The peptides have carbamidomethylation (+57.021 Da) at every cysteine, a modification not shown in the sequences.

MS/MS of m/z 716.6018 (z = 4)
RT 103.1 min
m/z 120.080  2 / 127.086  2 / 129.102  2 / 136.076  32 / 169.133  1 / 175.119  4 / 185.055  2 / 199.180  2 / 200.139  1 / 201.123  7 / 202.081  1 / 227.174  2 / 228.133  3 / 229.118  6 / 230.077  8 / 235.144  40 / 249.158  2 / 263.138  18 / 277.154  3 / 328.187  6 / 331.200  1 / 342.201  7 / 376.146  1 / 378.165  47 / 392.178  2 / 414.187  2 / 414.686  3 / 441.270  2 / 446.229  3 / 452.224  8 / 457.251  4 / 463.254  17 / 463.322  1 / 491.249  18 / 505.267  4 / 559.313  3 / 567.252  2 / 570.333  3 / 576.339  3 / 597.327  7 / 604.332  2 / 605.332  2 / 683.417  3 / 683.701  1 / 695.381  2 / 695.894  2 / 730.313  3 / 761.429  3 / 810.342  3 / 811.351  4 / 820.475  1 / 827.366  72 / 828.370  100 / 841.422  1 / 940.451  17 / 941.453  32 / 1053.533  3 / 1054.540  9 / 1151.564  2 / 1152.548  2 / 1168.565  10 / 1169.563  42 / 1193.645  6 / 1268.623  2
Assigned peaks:
175.12,y1 +R
457.25,y4 +PGQ
570.33,y5 +L
683.42,y6 +L
820.48,y7 +H
1193.65,y10 +PEF
597.33,y10(2+)
695.38,y12(2+) +PV
230.08,b2 +DN
277.15,y5-NH3(2+)
827.37,b15-NH3(2+)
202.08,a2
120.08,imm. F
Peptide call: DNLNDDEVDSKTQPVPEFHLLPGQR
Conf.: good, 90%
Modifications: none | Explained intensity: 19% | Precursor neutral mass: 2862.378 Da | Order not fixed by the main ion series: D1-N2, L3-Q13, P14-V15, P16-F18, P22-Q24
Another precursor seems to contribute: YVDILPYDYNR, 2+, precursor 715.85. Ions: b2 263.14, b3 378.17, y3 452.22, b4 491.25, y4 567.25, b5 604.33, y5 730.31, y7 940.45, y8 1053.53, y9 1168.57

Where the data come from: Biological source: Mus musculus. Conditions of this sample: genotype: wild type; material: spleen; extract: integral membrane fraction (carbonate-extracted); time: adult. Digest: trypsin.